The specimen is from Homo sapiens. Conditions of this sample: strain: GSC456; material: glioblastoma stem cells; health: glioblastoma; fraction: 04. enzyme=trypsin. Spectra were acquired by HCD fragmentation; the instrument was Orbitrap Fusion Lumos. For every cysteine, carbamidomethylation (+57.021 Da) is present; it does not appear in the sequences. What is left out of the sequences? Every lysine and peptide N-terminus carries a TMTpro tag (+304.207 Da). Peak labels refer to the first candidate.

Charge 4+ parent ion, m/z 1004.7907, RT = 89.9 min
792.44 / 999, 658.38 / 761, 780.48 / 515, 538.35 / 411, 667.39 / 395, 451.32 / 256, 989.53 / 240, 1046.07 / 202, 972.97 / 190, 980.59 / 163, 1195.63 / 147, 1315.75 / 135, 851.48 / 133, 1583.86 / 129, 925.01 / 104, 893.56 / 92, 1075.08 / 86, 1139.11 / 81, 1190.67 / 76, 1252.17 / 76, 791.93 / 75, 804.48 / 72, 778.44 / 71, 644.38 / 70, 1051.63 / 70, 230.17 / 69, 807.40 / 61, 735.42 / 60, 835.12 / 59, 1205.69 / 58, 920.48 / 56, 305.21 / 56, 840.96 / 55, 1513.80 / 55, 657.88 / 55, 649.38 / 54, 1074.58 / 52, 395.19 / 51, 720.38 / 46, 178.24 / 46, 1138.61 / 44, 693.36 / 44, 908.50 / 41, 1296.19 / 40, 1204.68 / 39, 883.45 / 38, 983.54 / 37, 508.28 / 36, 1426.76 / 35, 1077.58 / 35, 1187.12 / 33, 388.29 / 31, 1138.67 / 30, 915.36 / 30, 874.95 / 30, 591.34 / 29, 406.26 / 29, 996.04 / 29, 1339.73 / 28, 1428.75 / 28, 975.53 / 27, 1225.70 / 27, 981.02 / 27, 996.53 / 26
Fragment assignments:
y(1): 451.32
y(2): 538.35
y(3): 667.39
y(4): 780.48
y(5): 893.56
y(6): 980.59
y(7): 1051.63
y(8): 1138.67
y(9): 1225.70
y(10): 1339.73
y(11): 1426.76
y(12): 1513.80
b(1): 406.26
b(3): 591.34
b(4): 720.38
b(5): 883.45
b(6): 1315.75
b(6)²⁺: 658.38
b(8)²⁺: 735.42
b(9): 1583.86
b(9)²⁺: 792.44
b(10)²⁺: 840.96
b(12)²⁺: 925.01
b(13)²⁺: 989.53
b(14)²⁺: 1046.07
b(15)²⁺: 1074.58
b(16)²⁺: 1138.61
b(17)²⁺: 1195.63
b(18)²⁺: 1252.17
y(3)-H2O: 649.38
b(13)-NH3²⁺: 981.02
b(17)-NH3²⁺: 1187.12
internal PPAE: 395.19
internal PPAEI: 508.28
cleaved tag: 305.21
b(15)²⁺ isotope: 1075.08
b(16)²⁺ isotope: 1139.11
What it could be:
#1 TGQEYKPGNPPAEIGQNISSNSSASILESK (0.99)
Mods: only the fixed ones; Molecular formula: C155[13C]21H286N40[15N]6O59; Theoretical neutral mass: 4015.1320 Da; Cleavages seen: 26 of 29; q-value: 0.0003; Species: Homo sapiens; Measured neutral mass: 4015.134 Da